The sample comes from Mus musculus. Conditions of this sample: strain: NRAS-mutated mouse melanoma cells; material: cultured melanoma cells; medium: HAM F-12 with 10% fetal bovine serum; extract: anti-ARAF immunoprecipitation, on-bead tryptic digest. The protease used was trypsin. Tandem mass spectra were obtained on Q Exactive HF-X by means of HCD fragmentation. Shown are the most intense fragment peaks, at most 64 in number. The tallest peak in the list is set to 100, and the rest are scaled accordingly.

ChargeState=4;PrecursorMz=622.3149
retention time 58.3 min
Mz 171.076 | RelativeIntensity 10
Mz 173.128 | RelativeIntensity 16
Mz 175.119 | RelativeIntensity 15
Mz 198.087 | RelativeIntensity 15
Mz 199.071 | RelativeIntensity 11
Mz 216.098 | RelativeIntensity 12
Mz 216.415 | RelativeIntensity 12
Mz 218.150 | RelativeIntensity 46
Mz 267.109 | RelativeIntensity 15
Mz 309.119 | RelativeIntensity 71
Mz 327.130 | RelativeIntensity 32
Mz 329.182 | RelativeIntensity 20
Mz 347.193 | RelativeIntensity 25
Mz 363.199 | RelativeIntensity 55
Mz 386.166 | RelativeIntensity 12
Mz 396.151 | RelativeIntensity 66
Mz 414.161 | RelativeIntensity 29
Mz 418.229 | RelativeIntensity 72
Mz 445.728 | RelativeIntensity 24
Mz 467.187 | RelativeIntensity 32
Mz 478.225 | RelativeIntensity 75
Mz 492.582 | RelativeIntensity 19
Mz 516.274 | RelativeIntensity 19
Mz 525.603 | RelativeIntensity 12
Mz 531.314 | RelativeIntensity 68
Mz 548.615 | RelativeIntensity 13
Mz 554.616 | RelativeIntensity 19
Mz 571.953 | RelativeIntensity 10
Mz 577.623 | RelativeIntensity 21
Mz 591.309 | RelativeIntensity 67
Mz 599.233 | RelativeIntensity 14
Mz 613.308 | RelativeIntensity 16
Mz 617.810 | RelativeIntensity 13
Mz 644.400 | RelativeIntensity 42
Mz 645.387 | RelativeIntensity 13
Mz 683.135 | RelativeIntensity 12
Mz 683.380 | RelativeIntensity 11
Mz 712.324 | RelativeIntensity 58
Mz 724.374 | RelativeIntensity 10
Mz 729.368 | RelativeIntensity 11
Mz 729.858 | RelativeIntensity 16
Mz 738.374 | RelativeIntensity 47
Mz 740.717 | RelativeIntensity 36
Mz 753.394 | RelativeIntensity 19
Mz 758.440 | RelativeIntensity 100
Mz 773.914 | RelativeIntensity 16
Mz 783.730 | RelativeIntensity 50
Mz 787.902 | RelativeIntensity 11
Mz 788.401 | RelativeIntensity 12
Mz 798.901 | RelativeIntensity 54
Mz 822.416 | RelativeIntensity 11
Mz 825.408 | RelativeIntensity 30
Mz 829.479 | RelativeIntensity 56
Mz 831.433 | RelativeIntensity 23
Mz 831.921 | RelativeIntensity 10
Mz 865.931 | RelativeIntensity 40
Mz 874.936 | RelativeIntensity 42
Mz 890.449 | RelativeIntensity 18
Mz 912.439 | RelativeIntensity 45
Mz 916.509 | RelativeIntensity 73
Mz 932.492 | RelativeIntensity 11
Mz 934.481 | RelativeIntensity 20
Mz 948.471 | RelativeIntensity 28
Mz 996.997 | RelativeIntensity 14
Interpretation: HEARPLADLRDNSVSSFLDSTR (prob. 0.99)
Modified residues: none
Elemental formula: C104H168N34O37
Matched intensity: 42%
Bond coverage: 13 of 21
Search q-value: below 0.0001
From protein: Protein PML (Pml, Q60953)
Position in protein: 166-187
Organism: Mus musculus
Neutral mass: 2485.230 Da
Order taken from the database: A3-R4, L6-D8, L9-S13, S20-T21
Annotation:
175.119  y1
267.109  b2
363.199  y3
445.728  b8^2
478.225  y4
492.582  b13^3
525.603  b14^3
554.616  b15^3
591.309  b5
617.810  precursor-18^4
729.368  b13-18^2
729.858  b13-17^2
738.374  y6
740.717  y20^3
783.730  y21^3
787.902  b14^2
788.401  b14^2 iso1
798.901  y14^2
822.416  b15-18^2
825.408  y7
831.433  b15^2
865.931  b16-18^2
874.936  b16^2
890.449  b8
912.439  y8
948.471  b17^2
996.997  y18^2